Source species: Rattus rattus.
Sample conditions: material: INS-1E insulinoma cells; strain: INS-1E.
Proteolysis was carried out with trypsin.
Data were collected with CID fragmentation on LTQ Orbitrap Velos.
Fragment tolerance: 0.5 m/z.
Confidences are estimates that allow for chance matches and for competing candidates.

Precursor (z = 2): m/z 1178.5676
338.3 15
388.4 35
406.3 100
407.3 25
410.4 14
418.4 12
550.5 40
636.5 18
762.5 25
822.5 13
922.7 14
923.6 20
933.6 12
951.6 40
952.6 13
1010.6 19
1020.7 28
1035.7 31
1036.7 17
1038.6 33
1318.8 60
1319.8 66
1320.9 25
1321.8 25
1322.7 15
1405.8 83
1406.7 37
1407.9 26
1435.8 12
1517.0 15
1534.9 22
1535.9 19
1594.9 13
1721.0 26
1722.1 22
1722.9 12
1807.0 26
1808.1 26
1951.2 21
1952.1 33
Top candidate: (itraq8)-TTEGEESPGELC(cam)PDVLYR (0.99)
Formula: C93[13C]7H158N25[15N]O37S | Calculated monoisotopic mass: 2355.1207 Da | Precursor mass error: -0.0 ppm | Intensity explained: 77% | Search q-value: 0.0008 | Order not fixed by the main ion series: T2-E3, G4-E5, P8-E10, P13-D14, V15-L16, Y17-R18
Fragment ions:
y2	338.3
b1	406.3
b1 M+1	407.3
y4	550.5
b3	636.5
y6	762.5
b5	822.5
y7	922.7
a6	923.6
b6-H2O	933.6
b6	951.6
b6 M+1	952.6
a7	1010.6
b7-H2O	1020.7
y8	1035.7
y8 M+1	1036.7
b7	1038.6
y11	1318.8
b10	1321.8
b10 M+1	1322.7
y12	1405.8
y12 M+1	1406.7
y13	1534.9
y13 M+1	1535.9
b12	1594.9
y15	1721.0
y15 M+1	1722.1
b14	1807.0
b14 M+1	1808.1
y17	1951.2